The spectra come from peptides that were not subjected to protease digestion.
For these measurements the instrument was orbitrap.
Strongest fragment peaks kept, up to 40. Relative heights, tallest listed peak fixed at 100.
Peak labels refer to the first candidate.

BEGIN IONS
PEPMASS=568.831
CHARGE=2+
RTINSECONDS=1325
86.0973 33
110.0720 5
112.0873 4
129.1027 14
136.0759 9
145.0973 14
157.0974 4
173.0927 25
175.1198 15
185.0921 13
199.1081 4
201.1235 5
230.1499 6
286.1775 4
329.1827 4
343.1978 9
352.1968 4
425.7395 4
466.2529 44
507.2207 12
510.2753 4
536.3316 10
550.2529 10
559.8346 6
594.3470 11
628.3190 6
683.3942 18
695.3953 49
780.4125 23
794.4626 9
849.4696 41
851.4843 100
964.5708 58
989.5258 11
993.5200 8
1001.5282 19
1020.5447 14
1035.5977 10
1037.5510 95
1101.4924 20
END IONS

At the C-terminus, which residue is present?
Arginine (R)

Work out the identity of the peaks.
86.0973 -> imm. L/I; 110.0720 -> imm. H; 112.0873 -> imm. R-17; 129.1027 -> int GV-28; 145.0973 -> a2; 157.0974 -> int GV; 173.0927 -> b2; 175.1198 -> y1; 201.1235 -> int VT; 230.1499 -> int TK; 286.1775 -> b3; 343.1978 -> b4; 466.2529 -> y4; 594.3470 -> y5; 695.3953 -> y6; 794.4626 -> y7; 851.4843 -> y8; 964.5708 -> y9; 1035.5977 -> y10

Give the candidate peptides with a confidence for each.
TAIGVTKPGHR (very strong, 99%)

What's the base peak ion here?
m/z 851.4843, ion y8, the last 8 residues (GVTKPGHR), charge 1+.

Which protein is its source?
Caskin-1 (CASKIN1, Q8WXD9), residues 512 to 522; number of other genes with the same peptide: 1.

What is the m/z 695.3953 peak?
The ion at m/z 695.3953 is y6, corresponding to the last 6 residues (TKPGHR), charge 1+.